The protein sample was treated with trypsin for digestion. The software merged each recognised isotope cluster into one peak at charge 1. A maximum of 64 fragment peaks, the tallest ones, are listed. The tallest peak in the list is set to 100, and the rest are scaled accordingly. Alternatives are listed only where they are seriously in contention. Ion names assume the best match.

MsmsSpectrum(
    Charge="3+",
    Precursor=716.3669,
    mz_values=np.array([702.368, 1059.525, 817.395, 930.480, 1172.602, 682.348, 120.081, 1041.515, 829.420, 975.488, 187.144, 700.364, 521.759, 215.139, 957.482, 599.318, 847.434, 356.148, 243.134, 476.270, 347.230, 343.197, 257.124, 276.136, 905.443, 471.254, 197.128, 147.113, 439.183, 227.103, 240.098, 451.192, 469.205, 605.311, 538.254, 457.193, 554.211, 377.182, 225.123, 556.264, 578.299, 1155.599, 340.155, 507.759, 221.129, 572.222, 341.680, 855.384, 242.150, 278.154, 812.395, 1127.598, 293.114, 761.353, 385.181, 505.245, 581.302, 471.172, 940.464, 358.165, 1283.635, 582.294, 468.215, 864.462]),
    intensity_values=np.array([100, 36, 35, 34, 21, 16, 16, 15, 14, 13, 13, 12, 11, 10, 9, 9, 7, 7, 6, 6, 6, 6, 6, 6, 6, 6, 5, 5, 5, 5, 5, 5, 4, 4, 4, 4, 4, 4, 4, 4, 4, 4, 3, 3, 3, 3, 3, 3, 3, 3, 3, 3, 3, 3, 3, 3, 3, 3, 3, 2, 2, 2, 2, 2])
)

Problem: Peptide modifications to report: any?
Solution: No modification to report.

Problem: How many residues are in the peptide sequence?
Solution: Length: 18 residues.

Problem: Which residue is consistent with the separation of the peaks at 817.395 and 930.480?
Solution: It works out to 113.085, which fits leucine or isoleucine (L/I) (residue mass 113.084).

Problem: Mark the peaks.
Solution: 120.081 -> immonium F | 147.113 -> y1 | 187.144 -> a2 | 197.128 -> b2-H2O | 215.139 -> b2 | 225.123 -> internal IE-H2O | 227.103 -> internal PE | 242.150 -> internal LQ | 243.134 -> internal IE | 257.124 -> internal QQ | 276.136 -> internal FQ | 343.197 -> b3 | 347.230 -> y3 | 356.148 -> internal PEE | 377.182 -> internal QTF | 385.181 -> internal QQQ | 457.193 -> internal PEET | 471.172 -> internal DPEE | 471.254 -> b4 | 476.270 -> y4 | 505.245 -> internal QQTF | 521.759 -> y9-NH3^2 | 556.264 -> internal PEETV | 578.299 -> y10-NH3^2 | 581.302 -> b5-H2O | 582.294 -> b5-NH3 | 599.318 -> b5 | 605.311 -> y5 | 682.348 -> b6-H2O | 700.364 -> b6 | 702.368 -> y6 | 817.395 -> y7 | 829.420 -> b7-H2O | 847.434 -> b7 | 930.480 -> y8 | 957.482 -> b8-H2O | 975.488 -> b8 | 1041.515 -> y9-H2O | 1059.525 -> y9 | 1155.599 -> y10-NH3 | 1172.602 -> y10 | 1283.635 -> y11-NH3

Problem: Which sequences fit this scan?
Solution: TLQQQTFQIEIDPEETVK
Conf.: 0.99
Other candidates: none in contention

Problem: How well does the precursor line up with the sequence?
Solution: Calculated m/z: 716.3671; error: -0.2 ppm.

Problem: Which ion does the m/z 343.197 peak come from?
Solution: m/z 343.197 is due to b3, that is, the first 3 residues (TLQ), charge 1+.